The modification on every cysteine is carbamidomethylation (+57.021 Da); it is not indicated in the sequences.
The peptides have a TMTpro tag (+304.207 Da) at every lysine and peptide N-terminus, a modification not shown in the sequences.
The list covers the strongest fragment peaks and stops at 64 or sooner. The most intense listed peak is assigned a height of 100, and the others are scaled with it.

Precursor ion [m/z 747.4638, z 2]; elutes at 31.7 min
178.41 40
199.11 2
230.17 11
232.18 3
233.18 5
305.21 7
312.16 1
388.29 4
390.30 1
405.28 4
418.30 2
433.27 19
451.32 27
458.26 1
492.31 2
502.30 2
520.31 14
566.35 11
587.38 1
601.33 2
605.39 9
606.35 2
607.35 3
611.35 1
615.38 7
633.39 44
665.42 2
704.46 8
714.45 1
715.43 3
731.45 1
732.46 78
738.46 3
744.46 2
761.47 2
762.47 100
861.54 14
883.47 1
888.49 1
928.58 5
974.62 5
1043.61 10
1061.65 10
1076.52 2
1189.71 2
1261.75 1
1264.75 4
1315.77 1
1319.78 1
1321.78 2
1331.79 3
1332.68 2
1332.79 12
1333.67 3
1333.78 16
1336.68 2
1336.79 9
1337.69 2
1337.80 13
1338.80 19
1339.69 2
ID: QSLVPVDK (confident, 99%)
Modified residues: only the fixed ones | Elemental formula: C55[13C]14H118N12[15N]4O19 | Calculated monoisotopic mass: 1492.9110 Da | Precursor mass error: +1.4 ppm | Share of listed intensity explained: 68% | Bond coverage: 7 of 7 | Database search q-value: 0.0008 | Residues the ladder does not order: none
Matched peaks: 305.21 tag ion; 312.16 internal PVD; 405.28 a1; 433.27 b1; 451.32 y1; 492.31 a2; 502.30 b2-18; 520.31 b2; 566.35 y2; 605.39 a3; 615.38 b3-18; 633.39 b3; 665.42 y3; 704.46 a4; 714.45 b4-18; 715.43 b4-17; 732.46 b4; 738.46 p-18^2; 744.46 y4-18; 762.47 y4; 861.54 y5; 928.58 b6; 974.62 y6; 1043.61 b7; 1061.65 y7

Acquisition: Sample organism: Homo sapiens. Sample details: strain: HCT116; material: cell lysate; extract: soluble fraction after 48-58 °C heat gradient; multiplexed treatments: water control, O-acetyl-ADP-ribose, ADP-ribose, nicotinamide, NAD, AMP (1 mM each). The digestion used trypsin. The peptide ions were fragmented by HCD; the mass spectrometer was Orbitrap Fusion Lumos.